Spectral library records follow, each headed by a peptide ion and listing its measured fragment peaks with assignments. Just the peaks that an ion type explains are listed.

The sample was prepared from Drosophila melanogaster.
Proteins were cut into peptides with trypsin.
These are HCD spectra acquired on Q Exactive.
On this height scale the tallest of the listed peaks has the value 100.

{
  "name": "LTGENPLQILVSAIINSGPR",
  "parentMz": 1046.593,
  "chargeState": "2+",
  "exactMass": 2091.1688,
  "MZ": [183.1493,187.0715,211.1441,215.1390,254.1496,288.1186,301.1143,325.1871,329.1930,339.2026,401.2030,402.1617,416.2251,452.2866,453.2422,498.2171,515.2462,530.2686,565.3713,595.2720,612.2965,643.3531,708.3569,725.3805,756.4364,827.4731,836.4177,853.4414,914.5049,949.5027,966.5262,1013.5735,1126.6577,1239.7427,1350.7767,1367.8010,1480.8865,1577.9393],
  "rel_int": [9.4,5.9,9.3,7.6,6.1,5.9,17.1,5.8,7.0,42.0,5.8,13.5,7.9,16.3,7.0,11.6,16.9,14.2,8.8,9.6,7.0,19.3,7.7,8.2,16.1,22.7,8.1,16.3,77.8,5.9,11.0,62.2,100.0,60.7,8.6,37.3,8.8,36.2],
  "ion": ["internal PL-CO","internal GE","internal PL","b2","b3-H2O","internal TGE","internal GEN","internal NPL","y3","internal PLQ","b4","internal TGEN","y4","internal PLQI","internal NPLQ","b5-NH3","b5","y5","internal PLQIL","b6-NH3","b6","y6","b7-NH3","b7","y7","y8","b8-NH3","b8","y9","b9-NH3","b9","y10","y11","y12","y13-NH3","y13","y14","y15"]
}
Reliability: 0.99